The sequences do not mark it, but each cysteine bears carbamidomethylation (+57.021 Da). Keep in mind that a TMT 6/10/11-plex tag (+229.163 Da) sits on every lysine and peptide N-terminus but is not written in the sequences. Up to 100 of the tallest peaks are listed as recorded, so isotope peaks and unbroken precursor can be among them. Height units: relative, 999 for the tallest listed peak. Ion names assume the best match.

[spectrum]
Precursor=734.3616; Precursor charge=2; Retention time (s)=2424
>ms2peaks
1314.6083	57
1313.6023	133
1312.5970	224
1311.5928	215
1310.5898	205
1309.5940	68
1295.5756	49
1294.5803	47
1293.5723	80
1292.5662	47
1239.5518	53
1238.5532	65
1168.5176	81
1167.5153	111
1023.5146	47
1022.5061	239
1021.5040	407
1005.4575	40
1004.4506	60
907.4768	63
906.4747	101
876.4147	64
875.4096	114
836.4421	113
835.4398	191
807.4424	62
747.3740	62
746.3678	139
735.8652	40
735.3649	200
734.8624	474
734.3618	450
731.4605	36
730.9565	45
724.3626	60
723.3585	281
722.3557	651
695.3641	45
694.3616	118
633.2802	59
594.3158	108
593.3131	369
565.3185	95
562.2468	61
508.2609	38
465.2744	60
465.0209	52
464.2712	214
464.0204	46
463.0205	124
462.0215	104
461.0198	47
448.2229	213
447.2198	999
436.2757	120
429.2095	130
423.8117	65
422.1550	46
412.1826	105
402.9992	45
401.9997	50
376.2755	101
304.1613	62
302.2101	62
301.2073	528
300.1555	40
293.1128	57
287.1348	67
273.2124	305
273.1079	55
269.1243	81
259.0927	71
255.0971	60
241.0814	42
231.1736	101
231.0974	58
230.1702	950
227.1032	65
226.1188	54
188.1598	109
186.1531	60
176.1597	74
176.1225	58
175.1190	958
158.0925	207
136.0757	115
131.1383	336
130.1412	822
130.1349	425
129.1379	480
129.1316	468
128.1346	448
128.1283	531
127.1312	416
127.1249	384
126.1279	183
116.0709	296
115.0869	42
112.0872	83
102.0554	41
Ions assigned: 102.0554 (immonium E) | 112.0872 (immonium R-NH3) | 126.1279 (reporter) | 127.1249 (reporter) | 127.1312 (reporter) | 128.1283 (reporter) | 128.1346 (reporter) | 129.1316 (reporter) | 129.1379 (reporter) | 130.1349 (reporter) | 130.1412 (reporter) | 131.1383 (reporter) | 136.0757 (immonium Y) | 158.0925 (y1-NH3) | 175.1190 (y1) | 176.1225 (y1 M+1) | 230.1702 (tag ion) | 231.0974 (internal EE-CO) | 231.1736 (tag ion M+1) | 241.0814 (internal EE-H2O) | 255.0971 (internal E[Methyl]E-H2O) | 259.0927 (internal EE) | 273.1079 (internal E[Methyl]E) | 273.2124 (a1) | 287.1348 (y2-NH3) | 293.1128 (internal YE) | 300.1555 (internal IAD) | 301.2073 (b1) | 302.2101 (b1 M+1) | 304.1613 (y2) | 422.1550 (internal YEE) | 429.2095 (y3-H2O) | 436.2757 (a2) | 447.2198 (y3) | 448.2229 (y3 M+1) | 464.2712 (b2) | 465.2744 (b2 M+1) | 562.2468 (y4) | 565.3185 (a3) | 593.3131 (b3) | 594.3158 (b3 M+1) | 633.2802 (y5) | 694.3616 (a4) | 695.3641 (a4 M+1) | 722.3557 (b4) | 723.3585 (b4 M+1) | 724.3626 (b4 M+2) | 734.3618 (parent^2) | 734.8624 (parent^2 M+1) | 735.3649 (parent^2 M+2) | 735.8652 (parent^2 M+3) | 746.3678 (y6) | 747.3740 (y6 M+1) | 807.4424 (a5) | 835.4398 (b5) | 836.4421 (b5 M+1) | 875.4096 (y7) | 876.4147 (y7 M+1) | 906.4747 (b6) | 907.4768 (b6 M+1) | 1004.4506 (y8) | 1005.4575 (y8 M+1) | 1021.5040 (b7) | 1022.5061 (b7 M+1) | 1023.5146 (b7 M+2) | 1167.5153 (y9) | 1168.5176 (y9 M+1)
Assignment: AYEEIADE[Methyl]ER
Chance of being right: 90%
Modifications: methylation on E8
Theoretical neutral mass: 1466.7092 Da
Precursor error: -0.4 ppm
Share of listed intensity explained: 84%
Bond coverage: 9 of 9

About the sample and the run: The sample was sourced from Mus musculus. Sample details: strain: C57BL/6 background; material: tibialis anterior muscle; health: mixed: healthy and Duchenne muscular dystrophy models; time: 16 weeks of age; multiplexed genotypes: wild type, mdx, mdx52 (3 mice each); fraction: IEF fraction 17. Protease used: trypsin. The measurements used Q Exactive as the mass spectrometer and HCD for fragmentation.